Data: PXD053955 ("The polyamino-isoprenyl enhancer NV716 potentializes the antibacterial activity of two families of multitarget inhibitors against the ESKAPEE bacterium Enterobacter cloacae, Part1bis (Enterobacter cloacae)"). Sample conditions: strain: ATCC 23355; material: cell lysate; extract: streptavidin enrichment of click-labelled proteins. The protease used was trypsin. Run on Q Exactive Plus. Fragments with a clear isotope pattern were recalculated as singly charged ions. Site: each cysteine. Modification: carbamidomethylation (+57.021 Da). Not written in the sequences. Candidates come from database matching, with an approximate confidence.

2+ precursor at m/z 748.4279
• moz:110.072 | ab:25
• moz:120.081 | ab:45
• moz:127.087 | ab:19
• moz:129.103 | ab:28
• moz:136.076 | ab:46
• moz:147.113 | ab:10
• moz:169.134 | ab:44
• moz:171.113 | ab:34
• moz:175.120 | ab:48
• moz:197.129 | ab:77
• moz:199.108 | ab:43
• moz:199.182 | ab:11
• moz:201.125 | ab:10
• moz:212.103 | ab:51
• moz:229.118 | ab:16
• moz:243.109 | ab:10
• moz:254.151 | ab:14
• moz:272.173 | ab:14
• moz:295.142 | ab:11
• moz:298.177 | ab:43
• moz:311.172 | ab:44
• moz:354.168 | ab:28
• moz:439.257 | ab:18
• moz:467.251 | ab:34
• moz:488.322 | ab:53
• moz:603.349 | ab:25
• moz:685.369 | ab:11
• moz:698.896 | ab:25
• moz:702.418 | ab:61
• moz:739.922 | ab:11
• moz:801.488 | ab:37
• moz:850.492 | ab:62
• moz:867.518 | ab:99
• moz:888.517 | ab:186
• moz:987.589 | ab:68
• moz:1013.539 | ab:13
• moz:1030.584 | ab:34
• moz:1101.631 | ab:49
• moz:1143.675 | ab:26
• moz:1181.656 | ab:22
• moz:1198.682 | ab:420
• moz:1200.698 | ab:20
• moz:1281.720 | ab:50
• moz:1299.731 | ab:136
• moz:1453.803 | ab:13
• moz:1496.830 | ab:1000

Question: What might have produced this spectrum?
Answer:
1. VPTPNVSVVDLTVR [confident]

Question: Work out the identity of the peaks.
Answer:
169.134	a2
171.113	internal PT-CO
175.120	y1
197.129	b2
199.108	internal PT
201.125	internal TV
212.103	internal PN
229.118	internal DL
298.177	b3
311.172	internal PNV
488.322	y4
603.349	y5
698.896	y13^2
702.418	y6
739.922	parent-NH3^2
801.488	y7
888.517	y8
987.589	y9
1101.631	y10
1181.656	y11-NH3
1198.682	y11
1281.720	y12-H2O
1299.731	y12